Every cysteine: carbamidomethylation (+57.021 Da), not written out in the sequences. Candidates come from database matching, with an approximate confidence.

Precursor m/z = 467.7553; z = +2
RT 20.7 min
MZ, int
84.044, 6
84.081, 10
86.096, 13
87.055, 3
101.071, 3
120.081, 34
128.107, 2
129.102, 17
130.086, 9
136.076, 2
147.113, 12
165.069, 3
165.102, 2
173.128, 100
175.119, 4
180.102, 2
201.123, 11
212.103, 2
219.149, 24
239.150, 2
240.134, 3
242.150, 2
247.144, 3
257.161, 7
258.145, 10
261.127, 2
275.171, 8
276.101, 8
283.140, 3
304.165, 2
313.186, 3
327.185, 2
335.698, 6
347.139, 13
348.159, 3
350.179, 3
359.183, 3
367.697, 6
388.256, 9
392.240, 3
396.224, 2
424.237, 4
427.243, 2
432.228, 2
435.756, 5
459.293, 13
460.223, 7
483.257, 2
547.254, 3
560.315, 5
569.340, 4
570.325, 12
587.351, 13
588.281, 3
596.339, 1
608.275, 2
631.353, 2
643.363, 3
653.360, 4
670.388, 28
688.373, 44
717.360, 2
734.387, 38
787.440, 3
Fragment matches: {"84.04": "Q-NH3 immonium", "84.08": "K-NH3 immonium", "86.10": "L/I immonium", "101.07": "Q immonium", "129.10": "y1-H2O", "130.09": "y1-NH3", "147.11": "y1", "173.13": "a2", "201.12": "b2", "242.15": "int LQ", "257.16": "y2-H2O", "258.15": "y2-NH3", "261.13": "int LM(+15.99)", "275.17": "y2", "276.10": "int M(+15.99)Q", "313.19": "int QAL", "335.70": "y6-CH4SO++", "347.14": "int M(+15.99)QA", "348.16": "b3", "359.18": "y6-NH3++", "367.70": "y6++", "388.26": "y3", "392.24": "y7-CH4SO++", "424.24": "y7++", "435.76": "parent-CH4SO++", "459.29": "y4", "460.22": "int LM(+15.99)QA", "483.26": "b5-CH4SO", "547.25": "b5", "570.33": "y5-NH3", "587.35": "y5", "596.34": "b6-CH4SO", "670.39": "y6-CH4SO", "717.36": "y6-NH3", "734.39": "y6"}
Sequences that fit:
  SLM(+15.99)QALQK, probability 0.99
Modified residues: oxidation on M3
Share of listed intensity explained: 69%
Bond coverage: 7 of 7
Taxon: Pisum sativum
Order taken from the database: none

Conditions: The sample analysed here came from Lathyrus oleraceus. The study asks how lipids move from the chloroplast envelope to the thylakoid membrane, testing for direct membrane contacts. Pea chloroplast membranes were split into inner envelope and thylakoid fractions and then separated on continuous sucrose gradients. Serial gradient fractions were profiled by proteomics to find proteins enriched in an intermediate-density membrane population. Conditions of this sample: material: chloroplast membrane fraction; extract: sucrose gradient membrane fraction, in-gel tryptic digest. Enzyme: trypsin. Instrument: Orbitrap Eclipse.